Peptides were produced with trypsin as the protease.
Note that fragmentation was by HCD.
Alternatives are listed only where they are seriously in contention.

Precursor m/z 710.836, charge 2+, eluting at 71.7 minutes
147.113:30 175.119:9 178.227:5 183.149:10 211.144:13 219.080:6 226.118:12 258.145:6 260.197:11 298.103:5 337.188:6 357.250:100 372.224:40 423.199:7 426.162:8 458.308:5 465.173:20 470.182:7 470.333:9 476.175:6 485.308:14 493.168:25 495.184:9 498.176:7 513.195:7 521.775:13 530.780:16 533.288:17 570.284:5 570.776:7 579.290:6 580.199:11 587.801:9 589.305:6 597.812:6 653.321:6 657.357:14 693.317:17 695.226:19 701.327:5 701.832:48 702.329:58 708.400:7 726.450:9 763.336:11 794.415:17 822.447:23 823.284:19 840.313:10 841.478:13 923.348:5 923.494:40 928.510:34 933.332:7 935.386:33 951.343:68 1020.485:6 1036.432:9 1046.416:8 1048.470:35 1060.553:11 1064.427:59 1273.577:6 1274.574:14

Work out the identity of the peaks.
ion	m/z
y3	357.250
b8	951.343
b9	1064.427
parent-NH3^2	702.329
parent-H2O^2	701.832
y8	928.510
y1	147.113
b4	493.168
a4	465.173
b7	823.284
b6	695.226
y9^2	533.288
b11	1274.574
y7	841.478
int(LP)	211.144
b5	580.199
y2	260.197
int(LP-CO)	183.149
y4	470.333
a9	1036.432
y6	726.450
b9-H2O	1046.416
b8-H2O	933.332
b8^2	476.175
y10^2	597.812
a8	923.348

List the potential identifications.
#1 [-17.0265]-QDEHSDQQLPLK [99%]